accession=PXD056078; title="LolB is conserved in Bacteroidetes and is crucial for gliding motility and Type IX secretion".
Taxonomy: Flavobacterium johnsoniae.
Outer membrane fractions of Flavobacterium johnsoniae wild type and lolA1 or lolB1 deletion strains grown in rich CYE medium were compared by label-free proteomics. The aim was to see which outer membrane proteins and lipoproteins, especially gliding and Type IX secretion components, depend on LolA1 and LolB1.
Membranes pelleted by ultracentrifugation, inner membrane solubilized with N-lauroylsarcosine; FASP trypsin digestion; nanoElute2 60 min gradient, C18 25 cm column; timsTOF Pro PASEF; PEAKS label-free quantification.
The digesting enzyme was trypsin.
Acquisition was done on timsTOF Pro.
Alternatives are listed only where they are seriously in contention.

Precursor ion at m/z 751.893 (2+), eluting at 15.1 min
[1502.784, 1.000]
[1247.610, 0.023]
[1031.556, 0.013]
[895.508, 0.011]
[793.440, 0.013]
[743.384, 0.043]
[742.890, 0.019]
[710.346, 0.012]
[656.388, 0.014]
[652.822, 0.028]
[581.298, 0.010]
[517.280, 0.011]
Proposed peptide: VVGSEHTHGAQKPR [0.90]
PTMs: none
Chemical formula: C63H103N23O20
Share of listed intensity explained: 97%
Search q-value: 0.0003
Protein: Large ribosomal subunit protein uL13 (rplM, A0A1M5GAA6)
Residues: 130-143
Taxon: Flavobacterium johnsoniae
Neutral mass: 1501.771 Da
Peptide ends: one end was not made by the enzyme
Order not shown by the fragments: S4-E5, H6-T7, G9-R14
Ions assigned:
* 656.388 = y6
* 793.440 = y7 +H
* 1031.556 = y9 +HT
* 1247.610 = y11 +SE
* 652.822 = y12(2+) +G
* 710.346 = b7
* 742.890 = prec-H2O(2+)
* 743.384 = prec-NH3(2+)
* 1502.784 = prec